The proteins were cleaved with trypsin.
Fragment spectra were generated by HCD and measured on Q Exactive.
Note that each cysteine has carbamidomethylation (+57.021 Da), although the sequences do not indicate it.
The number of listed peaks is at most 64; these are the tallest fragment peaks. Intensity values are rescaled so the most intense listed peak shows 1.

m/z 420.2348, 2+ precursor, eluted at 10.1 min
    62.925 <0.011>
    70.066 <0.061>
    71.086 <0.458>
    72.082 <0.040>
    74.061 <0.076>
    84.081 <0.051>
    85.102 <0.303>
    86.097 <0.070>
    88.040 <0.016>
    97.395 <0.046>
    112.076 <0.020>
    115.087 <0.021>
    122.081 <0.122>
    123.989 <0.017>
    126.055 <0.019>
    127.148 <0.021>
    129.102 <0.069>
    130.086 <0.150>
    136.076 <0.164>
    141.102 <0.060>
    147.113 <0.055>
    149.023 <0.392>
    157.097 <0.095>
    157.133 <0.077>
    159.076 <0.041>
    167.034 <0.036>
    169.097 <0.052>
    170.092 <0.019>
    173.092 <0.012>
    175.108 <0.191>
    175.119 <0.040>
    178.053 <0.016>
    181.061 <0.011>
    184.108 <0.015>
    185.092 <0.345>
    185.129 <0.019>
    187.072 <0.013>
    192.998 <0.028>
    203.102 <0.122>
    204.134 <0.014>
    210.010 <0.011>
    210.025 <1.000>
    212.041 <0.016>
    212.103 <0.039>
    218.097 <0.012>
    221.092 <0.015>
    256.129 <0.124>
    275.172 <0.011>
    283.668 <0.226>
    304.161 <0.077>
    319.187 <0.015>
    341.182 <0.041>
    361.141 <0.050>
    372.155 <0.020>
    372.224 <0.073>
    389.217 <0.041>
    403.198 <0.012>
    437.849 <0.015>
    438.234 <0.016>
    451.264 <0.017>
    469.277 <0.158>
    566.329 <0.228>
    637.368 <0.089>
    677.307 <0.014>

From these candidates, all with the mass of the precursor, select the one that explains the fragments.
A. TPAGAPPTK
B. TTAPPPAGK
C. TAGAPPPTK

Select B (TTAPPPAGK). Tally of matched b and y ions: 1 for A, 10 for B and 2 for C.

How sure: 99%
Peak identities: b2-H2O at 185.092, y6 at 566.329, y6++ at 283.668, a2 at 175.108, y5 at 469.277, y1-NH3 at 130.086, b3-H2O at 256.129, b2 at 203.102, y7 at 637.368, a1 at 74.061, y4 at 372.224, y1-H2O at 129.102, imm. P at 70.066, y1 at 147.113, imm. K-NH3 at 84.081, y7++ at 319.187, y2 at 204.134, y3 at 275.172